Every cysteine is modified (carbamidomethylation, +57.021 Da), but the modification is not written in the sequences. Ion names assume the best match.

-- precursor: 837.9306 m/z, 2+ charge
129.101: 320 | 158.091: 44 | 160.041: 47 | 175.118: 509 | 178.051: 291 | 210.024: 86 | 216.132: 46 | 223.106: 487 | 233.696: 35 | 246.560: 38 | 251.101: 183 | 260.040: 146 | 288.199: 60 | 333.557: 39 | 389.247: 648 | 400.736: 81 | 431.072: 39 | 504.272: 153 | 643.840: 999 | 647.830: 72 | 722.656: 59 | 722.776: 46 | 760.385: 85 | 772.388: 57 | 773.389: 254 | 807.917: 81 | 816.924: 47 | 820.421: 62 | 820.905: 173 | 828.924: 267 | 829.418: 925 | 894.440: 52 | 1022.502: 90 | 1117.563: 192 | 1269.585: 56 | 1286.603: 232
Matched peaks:
m/z 175.118: y1 +R
m/z 288.199: y2 +L
m/z 389.247: y3 +T
m/z 504.272: y4 +D
m/z 251.101: b2 +SY
m/z 1286.603: b11
m/z 158.091: y1-NH3
m/z 894.440: y7-NH3
m/z 1022.502: y8-NH3
m/z 647.830: y11-NH3(2+)
m/z 1269.585: b11-NH3
m/z 223.106: a2
m/z 828.924: precursor-H2O(2+)
m/z 829.418: precursor-NH3(2+)
m/z 216.132: int. SK
Best hit: SYIGSKQNHRDTLR
Est. probability: 90%
Next best: none close
Matched intensity: 55%
Backbone bonds with an ion: 5 of 13
Organism: Streptomyces coelicolor

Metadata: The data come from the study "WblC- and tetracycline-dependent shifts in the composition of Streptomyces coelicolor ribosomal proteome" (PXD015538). Taxonomy: Streptomyces coelicolor A3(2). Sample details: strain: A3(2); material: 70S ribosome fraction; genotype: wblC deletion mutant; treatment: tetracycline; dose: 0.25 µg/ml; time: 2 h. The protease here was trypsin. Spectra from Q Exactive, fragmentation method HCD.